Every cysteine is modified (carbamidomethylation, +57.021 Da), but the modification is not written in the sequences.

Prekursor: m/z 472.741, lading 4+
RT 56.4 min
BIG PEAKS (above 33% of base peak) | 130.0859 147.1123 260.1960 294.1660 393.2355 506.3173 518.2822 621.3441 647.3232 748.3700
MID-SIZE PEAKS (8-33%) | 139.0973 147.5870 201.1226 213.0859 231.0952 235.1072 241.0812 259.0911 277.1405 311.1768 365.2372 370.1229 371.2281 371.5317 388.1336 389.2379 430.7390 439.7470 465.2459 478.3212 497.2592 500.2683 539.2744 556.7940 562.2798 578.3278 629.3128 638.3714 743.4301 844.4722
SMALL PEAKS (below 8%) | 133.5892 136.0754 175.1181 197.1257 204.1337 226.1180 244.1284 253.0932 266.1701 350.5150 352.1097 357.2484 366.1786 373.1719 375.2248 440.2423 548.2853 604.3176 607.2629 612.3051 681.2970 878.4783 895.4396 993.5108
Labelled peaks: no assignments
Ranking: none found
Precursor neutral mass: 1886.935 Da

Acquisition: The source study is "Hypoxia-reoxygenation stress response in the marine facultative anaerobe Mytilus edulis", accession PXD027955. organism=Mytilus edulis. Recorded for this sample: material: digestive gland mitochondria; extract: phosphoprotein enrichment; treatment: normoxic control. For digestion, trypsin was used. Recorded on Q Exactive.